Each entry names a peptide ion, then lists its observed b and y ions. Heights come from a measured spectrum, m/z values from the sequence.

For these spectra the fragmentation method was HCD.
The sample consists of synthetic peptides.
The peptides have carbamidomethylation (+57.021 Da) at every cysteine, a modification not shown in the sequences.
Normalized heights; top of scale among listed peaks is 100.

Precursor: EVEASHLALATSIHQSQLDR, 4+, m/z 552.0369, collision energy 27
659.676;100.0 = y18+++, 616.662;78.4 = y17+++, 592.805;68.8 = y10++, 628.323;67.7 = y11++, 592.983;40.5 = y16+++,
684.865;35.4 = y12++, 720.384;28.6 = y13++, 542.281;27.2 = y9++, 175.119;22.0 = y1+, 229.118;20.8 = b2+,
442.223;19.3 = y7++, 563.973;17.9 = y15+++, 746.379;17.1 = y6+, 618.321;12.9 = y5+, 692.699;9.7 = y19+++,
883.438;8.2 = y7+, 901.955;8.1 = b17++, 475.751;7.4 = b9++, 403.230;7.2 = y3+, 498.765;7.0 = y8++

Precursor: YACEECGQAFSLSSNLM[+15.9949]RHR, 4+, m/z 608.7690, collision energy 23
608.814;100.0 = y10++, 682.349;65.7 = y11++, 717.867;52.5 = y12++, 565.298;22.1 = y9++, 508.756;20.1 = y8++,
455.235;13.7 = y11+++, 653.224;9.1 = b5+, 1069.371;7.6 = b9+, 813.254;6.5 = b6+, 998.334;6.3 = b8+,
810.407;6.2 = y14++, 733.323;6.0 = y18+++, 781.896;5.6 = y13++, 235.108;5.4 = b2+, 524.181;5.1 = b4+,
395.138;4.4 = b3+, 478.914;4.1 = y12+++, 465.240;4.0 = y7++, 593.951;3.9 = y15+++, 870.276;2.9 = b7+,
406.212;2.4 = y10+++, 521.600;1.7 = y13+++, 540.607;1.5 = y14+++, 175.119;1.2 = y1+, 890.422;0.8 = y15++,
636.965;0.7 = y16+++, 377.201;0.7 = y9+++, 757.002;0.6 = y19+++, 1216.440;0.5 = b10+, 954.944;0.5 = y16++,
679.979;0.5 = y17+++, 421.724;0.4 = y6++

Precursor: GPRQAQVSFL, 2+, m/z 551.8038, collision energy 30
824.437;100.0 = b8+, 279.170;71.3 = y2+, 737.405;69.8 = b7+, 638.337;58.2 = b6+, 412.722;23.1 = b8++,
971.506;22.0 = b9+, 319.672;14.1 = b6++, 132.102;13.5 = y1+, 369.206;12.2 = b7++, 510.278;10.6 = b5+,
366.202;8.5 = y3+, 486.257;8.3 = b9++, 439.241;4.1 = b4+, 311.183;3.3 = b3+, 465.271;2.5 = y4+,
255.643;1.1 = b5++, 155.081;0.8 = b2+

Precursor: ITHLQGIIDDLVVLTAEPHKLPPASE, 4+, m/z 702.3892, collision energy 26
744.906;100.0 = y14++, 794.441;59.3 = y15++, 695.372;57.6 = y13++, 500.235;48.2 = y5+, 1106.584;42.6 = b10+,
553.796;38.0 = b10++, 638.830;36.3 = y12++, 763.446;35.7 = b7+, 1107.604;25.2 = y21++, 1219.668;25.0 = b11+,
975.526;22.2 = y9+, 610.338;17.1 = b11++, 966.010;15.2 = y18++, 488.267;11.3 = y9++, 650.362;9.8 = b6+,
588.306;9.7 = y11++, 876.530;9.4 = b8+, 659.872;8.9 = b12++, 850.983;7.1 = y16++, 1318.737;6.4 = b12+,
908.496;6.3 = y17++, 593.341;5.9 = b5+, 382.227;5.3 = b7++, 991.557;5.2 = b9+, 438.769;4.9 = b8++,
1022.552;4.9 = y19++, 496.282;4.0 = b9++, 1276.653;3.9 = y12+, 403.182;3.6 = y4+, 1104.568;3.6 = y10+,
878.473;3.6 = y8+, 465.282;3.5 = b4+, 741.414;3.3 = y7+, 709.406;3.2 = b13++, 235.092;3.2 = y2+,
851.991;2.9 = b16++, 352.198;2.5 = b3+, 552.788;2.3 = y10++, 215.139;1.9 = b2+, 148.060;1.9 = y1+,
1175.605;1.8 = y11+, 496.940;1.8 = y14+++, 644.342;1.3 = y18+++

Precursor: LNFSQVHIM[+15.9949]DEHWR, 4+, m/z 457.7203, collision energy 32
570.256;100.0 = y8++, 727.336;82.6 = y11++, 361.198;46.9 = y2+, 619.790;43.0 = y9++, 228.134;38.2 = b2+,
498.257;33.0 = y3+, 627.300;32.4 = y4+, 889.362;27.7 = y6+, 175.119;27.6 = y1+, 1002.446;24.8 = y7+,
742.327;21.6 = y5+, 501.727;18.8 = y7++, 683.820;18.1 = y10++, 249.632;17.5 = y3++, 314.154;17.2 = y4++,
485.226;16.2 = y11+++, 1139.505;11.5 = y8+, 445.185;9.7 = y6++, 534.249;9.6 = y12+++, 827.378;8.5 = b13++,
380.507;6.6 = y8+++, 413.529;5.7 = y9+++, 800.870;5.4 = y12++, 371.667;3.1 = y5++, 1238.573;2.3 = y9+,
456.216;1.7 = y10+++, 375.203;1.7 = b3+, 665.808;1.7 = b11++

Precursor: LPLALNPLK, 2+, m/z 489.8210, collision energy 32
433.279;100.0 = y8++, 655.414;62.8 = y6+, 768.498;55.8 = y7+, 211.144;31.0 = b2+, 357.250;21.8 = y3+,
865.551;20.7 = y8+, 584.377;12.3 = y5+, 622.392;9.1 = b6+, 471.293;8.8 = y4+, 147.113;8.4 = y1+,
395.265;4.8 = b4+, 324.228;3.1 = b3+, 719.445;2.5 = b7+, 260.197;1.4 = y2+, 508.349;1.2 = b5+,
384.753;0.8 = y7++, 832.529;0.4 = b8+

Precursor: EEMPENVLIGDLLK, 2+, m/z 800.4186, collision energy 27
605.856;100.0 = y11++, 1210.704;81.6 = y11+, 259.092;53.9 = b2+, 671.376;42.5 = y12++, 771.497;33.8 = y7+,
545.329;27.4 = y5+, 658.413;16.8 = y6+, 984.609;15.8 = y9+, 390.133;9.3 = b3+, 870.566;9.3 = y8+,
1113.651;7.7 = y10+, 1341.745;7.7 = y12+, 147.113;4.0 = y1+, 373.281;4.0 = y3+, 260.197;3.5 = y2+,
829.340;3.3 = b7+, 488.308;2.6 = y4+, 1055.508;1.8 = b9+, 942.424;1.3 = b8+, 1470.787;0.5 = y13+,
730.271;0.5 = b6+, 616.228;0.4 = b5+, 487.186;0.3 = b4+, 735.897;0.3 = y13++

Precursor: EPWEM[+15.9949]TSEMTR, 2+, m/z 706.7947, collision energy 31
724.329;100.0 = y6+, 871.365;67.9 = y7+, 623.282;57.9 = y5+, 1000.407;43.3 = y8+, 536.250;31.1 = y4+,
1186.487;28.7 = y9+, 407.207;26.2 = y3+, 642.273;26.2 = y10++, 276.167;18.3 = y2+, 175.119;16.2 = y1+,
593.747;14.3 = y9++, 413.182;4.8 = b3+, 227.103;4.7 = b2+, 500.707;2.2 = y8++

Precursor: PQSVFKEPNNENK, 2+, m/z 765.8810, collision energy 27
715.337;100.0 = y6+, 226.119;82.5 = b2+, 1305.643;73.7 = y11+, 1119.543;63.6 = y9+, 313.151;45.2 = b3+,
972.474;44.7 = y8+, 816.425;43.0 = b7+, 261.156;41.1 = y2+, 412.219;39.5 = b4+, 717.355;34.3 = y12++,
653.325;34.0 = y11++, 844.380;32.4 = y7+, 1218.611;29.3 = y10+, 1270.606;25.1 = b11+, 692.828;19.0 = b12++,
687.382;13.9 = b6+, 504.241;11.4 = y4+, 559.287;9.3 = b5+

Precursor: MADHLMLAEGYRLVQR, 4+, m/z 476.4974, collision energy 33
546.301;100.0 = y9++, 602.844;94.0 = y10++, 668.364;86.4 = y11++, 591.314;77.0 = y15+++, 446.262;55.7 = y7++,
724.906;49.3 = y12++, 510.783;46.7 = y8++, 529.293;44.8 = y13+++, 567.635;17.5 = y14+++, 699.295;14.6 = b6+,
175.119;14.5 = y1+, 455.171;10.5 = b4+, 793.435;5.3 = y13++, 402.246;4.0 = y3+, 303.178;3.8 = y2+,
812.379;3.7 = b7+, 515.330;3.7 = y4+, 417.751;3.4 = y6++, 284.631;3.2 = b5++, 203.085;1.8 = b2+,
350.151;1.8 = b6++, 336.219;1.7 = y5++

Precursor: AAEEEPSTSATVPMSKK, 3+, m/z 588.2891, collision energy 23
810.893;100.0 = y15++, 617.329;96.4 = y12++, 746.372;66.5 = y14++, 143.081;35.9 = b2+, 681.850;30.1 = y13++,
590.333;20.4 = y5+, 272.124;11.9 = b3+, 846.411;10.8 = y16++, 530.209;9.9 = b5+, 401.167;7.1 = b4+,
790.449;3.9 = y7+, 474.763;3.7 = y9++, 295.670;3.7 = y5++, 568.803;3.3 = y11++, 1233.651;2.6 = y12+,
948.518;2.5 = y9+, 525.287;2.5 = y10++, 861.486;2.4 = y8+, 689.401;1.1 = y6+, 1049.566;0.9 = y10+,
1074.459;0.8 = b11+, 431.247;0.8 = y8++, 395.728;0.7 = y7++, 815.342;0.7 = b8+, 147.113;0.4 = y1+

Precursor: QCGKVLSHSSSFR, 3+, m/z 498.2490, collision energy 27
583.283;100.0 = y5+, 602.825;59.1 = y11++, 360.675;39.6 = y6++, 496.251;34.0 = y4+, 682.841;24.9 = y12++,
404.191;24.8 = y7++, 510.267;23.0 = y9++, 720.342;15.3 = y6+, 807.374;13.5 = y7+, 289.096;11.6 = b2+,
460.733;11.0 = y8++, 920.458;8.5 = y8+, 574.315;8.2 = y10++, 409.219;7.6 = y3+, 175.119;6.2 = y1+,
455.732;2.1 = b8++

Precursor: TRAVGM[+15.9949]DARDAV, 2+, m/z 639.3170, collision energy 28
531.289;100.0 = y5+, 747.345;68.1 = b7+, 545.259;51.0 = b10++, 580.777;8.9 = b11++, 632.318;8.8 = b6+,
487.745;8.0 = b9++, 1020.478;6.4 = y10+, 258.156;4.6 = b2+, 850.372;4.1 = y8+, 428.262;2.6 = b4+,
646.315;2.3 = y6+, 329.193;2.3 = b3+, 460.251;1.7 = y4+, 485.283;1.6 = b5+, 189.123;1.6 = y2+,
118.086;0.8 = y1+